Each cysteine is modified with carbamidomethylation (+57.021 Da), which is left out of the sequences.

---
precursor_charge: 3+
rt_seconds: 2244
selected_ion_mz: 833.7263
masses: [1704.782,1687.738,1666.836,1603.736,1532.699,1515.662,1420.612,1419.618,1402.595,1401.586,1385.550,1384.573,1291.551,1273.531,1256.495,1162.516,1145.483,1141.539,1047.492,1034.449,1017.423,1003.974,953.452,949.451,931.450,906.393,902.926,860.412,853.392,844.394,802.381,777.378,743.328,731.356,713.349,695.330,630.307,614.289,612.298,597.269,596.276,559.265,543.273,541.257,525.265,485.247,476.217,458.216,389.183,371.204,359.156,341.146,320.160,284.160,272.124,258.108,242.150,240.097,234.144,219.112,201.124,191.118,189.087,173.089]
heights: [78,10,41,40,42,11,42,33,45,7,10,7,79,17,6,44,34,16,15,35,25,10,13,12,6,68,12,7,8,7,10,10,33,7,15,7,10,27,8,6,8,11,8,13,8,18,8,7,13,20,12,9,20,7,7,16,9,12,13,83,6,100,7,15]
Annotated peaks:
| m/z | ion |
|---|---|
| 234.144 | y_2 |
| 371.204 | y_3 |
| 485.247 | y_4 |
| 614.289 | y_5 |
| 743.328 | y_6 |
| 906.393 | y_7 |
| 1034.449 | y_8 |
| 1162.516 | y_9 |
| 1291.551 | y_10 |
| 1419.618 | y_11 |
| 1532.699 | y_12 |
| 1603.736 | y_13 |
| 802.381 | y_13 2+ |
| 1704.782 | y_14 |
| 219.112 | b_2 |
| 320.160 | b_3 |
| 596.276 | y_5-H2O |
| 597.269 | y_5-NH3 |
| 1017.423 | y_8-NH3 |
| 1145.483 | y_9-NH3 |
| 1273.531 | y_10-H2O |
| 1401.586 | y_11-H2O |
| 1402.595 | y_11-NH3 |
| 1515.662 | y_12-NH3 |
| 1687.738 | y_14-NH3 |
| 389.183 | b_4-H2O |
| 476.217 | b_5-H2O |
| 777.378 | b_8-H2O |
| 949.451 | b_10-H2O |
| 191.118 | a_2 |
| 189.087 | int(TS) |
| 201.124 | int(TV) |
| 240.097 | int(QE-H2O) |
| 242.150 | int(LQ) |
| 258.108 | int(QE) |
| 1420.612 | y_11 isotope |
Peptide matches:
1. FATSSTTVTALQEQQYEENHSK: very high, 99%
Modified residues: none
Taxon: Sordaria macrospora
Measured neutral mass: 2498.157 Da
Order taken from the database: F1-A2, S4-V8, S21-K22

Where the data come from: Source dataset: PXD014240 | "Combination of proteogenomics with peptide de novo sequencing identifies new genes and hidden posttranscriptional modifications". Source organism: Sordaria macrospora. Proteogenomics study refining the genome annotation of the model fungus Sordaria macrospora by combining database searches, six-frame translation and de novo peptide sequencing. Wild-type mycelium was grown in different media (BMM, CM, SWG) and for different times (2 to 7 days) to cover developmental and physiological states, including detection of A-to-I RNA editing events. Sample details: strain: R19027 (wild type); genotype: wild type; genome: PRJNA391581; material: mycelium; time: 7 days; medium: BMM liquid medium; method: trypsin digestion, pH 8. Cleaved with trypsin.